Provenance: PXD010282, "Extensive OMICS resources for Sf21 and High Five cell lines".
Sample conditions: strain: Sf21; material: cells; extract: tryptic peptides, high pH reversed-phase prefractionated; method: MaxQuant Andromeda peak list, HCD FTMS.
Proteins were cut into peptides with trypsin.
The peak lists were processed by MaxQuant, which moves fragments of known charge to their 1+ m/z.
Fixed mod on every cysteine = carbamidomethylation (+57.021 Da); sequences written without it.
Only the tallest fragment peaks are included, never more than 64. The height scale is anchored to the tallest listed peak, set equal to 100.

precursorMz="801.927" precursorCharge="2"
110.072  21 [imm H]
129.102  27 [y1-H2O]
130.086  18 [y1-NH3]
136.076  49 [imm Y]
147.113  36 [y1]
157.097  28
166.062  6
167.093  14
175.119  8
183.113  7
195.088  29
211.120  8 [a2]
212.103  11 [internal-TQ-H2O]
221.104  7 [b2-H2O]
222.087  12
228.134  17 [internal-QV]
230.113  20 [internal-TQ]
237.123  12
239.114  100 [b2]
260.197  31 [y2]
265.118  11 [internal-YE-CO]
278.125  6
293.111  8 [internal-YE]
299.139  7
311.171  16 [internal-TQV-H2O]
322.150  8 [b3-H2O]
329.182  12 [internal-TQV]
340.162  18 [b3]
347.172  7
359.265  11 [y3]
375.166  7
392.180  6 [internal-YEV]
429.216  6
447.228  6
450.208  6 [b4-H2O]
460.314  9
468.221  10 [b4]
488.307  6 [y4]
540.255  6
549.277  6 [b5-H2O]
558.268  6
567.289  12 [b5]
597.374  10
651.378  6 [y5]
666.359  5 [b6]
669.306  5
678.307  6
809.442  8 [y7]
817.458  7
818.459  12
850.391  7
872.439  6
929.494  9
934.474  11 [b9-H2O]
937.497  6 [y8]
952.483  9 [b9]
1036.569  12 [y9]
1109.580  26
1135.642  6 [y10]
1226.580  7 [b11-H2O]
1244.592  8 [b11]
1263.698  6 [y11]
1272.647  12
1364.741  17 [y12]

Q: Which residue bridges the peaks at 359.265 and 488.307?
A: The spacing comes out at 129.042. That corresponds to glutamate (E), residue mass 129.043.

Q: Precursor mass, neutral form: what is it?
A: 1601.839 Da, found by subtracting 1.00728 from the m/z and multiplying the difference by 2.

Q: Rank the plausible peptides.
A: THTQVVQSAYEVIK
Probability: 99%